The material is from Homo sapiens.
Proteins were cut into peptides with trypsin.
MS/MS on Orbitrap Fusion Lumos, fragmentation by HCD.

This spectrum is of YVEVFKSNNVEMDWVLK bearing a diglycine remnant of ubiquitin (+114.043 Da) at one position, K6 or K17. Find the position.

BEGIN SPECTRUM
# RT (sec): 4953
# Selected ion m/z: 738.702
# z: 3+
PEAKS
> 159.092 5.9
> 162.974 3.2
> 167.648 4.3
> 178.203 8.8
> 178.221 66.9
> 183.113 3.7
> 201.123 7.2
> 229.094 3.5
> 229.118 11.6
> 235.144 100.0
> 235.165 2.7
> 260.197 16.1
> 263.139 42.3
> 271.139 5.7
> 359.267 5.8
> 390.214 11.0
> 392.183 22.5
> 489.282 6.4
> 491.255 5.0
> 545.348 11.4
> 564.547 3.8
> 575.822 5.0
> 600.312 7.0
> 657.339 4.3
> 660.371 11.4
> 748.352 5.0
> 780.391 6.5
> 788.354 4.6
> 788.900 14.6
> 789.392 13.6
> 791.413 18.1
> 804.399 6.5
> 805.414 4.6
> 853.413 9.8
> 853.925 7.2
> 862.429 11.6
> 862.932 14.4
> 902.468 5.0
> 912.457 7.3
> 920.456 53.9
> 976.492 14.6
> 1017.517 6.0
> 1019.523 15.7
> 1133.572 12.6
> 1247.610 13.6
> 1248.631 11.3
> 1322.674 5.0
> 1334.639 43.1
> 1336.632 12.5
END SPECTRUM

The fragment evidence, y6 at 791.413, y7 at 920.456 and y11 at 1334.639, agrees with K6 but not with K17. The residue carrying it is K6: YVEVFK[GG]SNNVEMDWVLK.

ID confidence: 0.99
Annotation: 159.09 -> immonium W, 201.12 -> internal-VE-28, 229.09 -> internal-NN, 229.12 -> internal-VE, 235.14 -> a2, 260.20 -> y2, 263.14 -> b2, 359.27 -> y3, 390.21 -> internal-FK[GG], 392.18 -> b3, 489.28 -> internal-VFK[GG], 491.26 -> b4, 545.35 -> y4, 660.37 -> y5, 780.39 -> y12-17^2+, 788.90 -> y12^2+, 791.41 -> y6, 853.41 -> y13-18^2+, 853.93 -> y13-17^2+, 862.43 -> y13^2+, 862.93 -> y13^2+ isotope, 920.46 -> y7, 976.49 -> y15^2+, 1017.52 -> y16-17^2+, 1019.52 -> y8, 1133.57 -> y9, 1247.61 -> y10, 1334.64 -> y11